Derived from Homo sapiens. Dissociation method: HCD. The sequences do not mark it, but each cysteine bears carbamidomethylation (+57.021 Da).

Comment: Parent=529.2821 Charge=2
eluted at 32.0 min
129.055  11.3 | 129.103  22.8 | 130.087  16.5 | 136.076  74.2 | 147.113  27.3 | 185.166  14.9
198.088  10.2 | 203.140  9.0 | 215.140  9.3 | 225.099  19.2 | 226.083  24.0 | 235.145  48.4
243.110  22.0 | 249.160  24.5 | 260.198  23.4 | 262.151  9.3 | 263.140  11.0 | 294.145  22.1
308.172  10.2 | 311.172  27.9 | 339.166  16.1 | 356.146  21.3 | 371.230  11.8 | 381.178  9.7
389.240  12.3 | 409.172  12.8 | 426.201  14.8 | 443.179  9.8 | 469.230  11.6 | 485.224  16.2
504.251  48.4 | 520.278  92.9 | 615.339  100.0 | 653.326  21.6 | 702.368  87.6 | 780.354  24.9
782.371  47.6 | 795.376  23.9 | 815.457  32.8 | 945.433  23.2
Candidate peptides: {"QNISPEELK": "near certain, 99%"}
Mods: none
Elemental formula: C45H76N12O17
Theoretical neutral mass: 1056.5451 Da
Precursor mass error: +4.3 ppm
Explained intensity: 56%
Organism: Homo sapiens
Stretches of unproven order: Q1-N2, P5-E6
Matched peaks: 129.10 = y1-H2O | 130.09 = y1-NH3 | 147.11 = y1 | 225.10 = b2-H2O | 226.08 = b2-NH3 | 243.11 = b2 | 260.20 = y2 | 308.17 = y5^2+ | 339.17 = b3-NH3 | 356.15 = int(PEE) | 371.23 = y3-H2O | 389.24 = y3 | 426.20 = b4-NH3 | 443.18 = int(SPEE) | 469.23 = int(PEEL) | 520.28 = precursor-H2O^2+ | 615.34 = y5 | 702.37 = y6 | 780.35 = b7-H2O | 815.46 = y7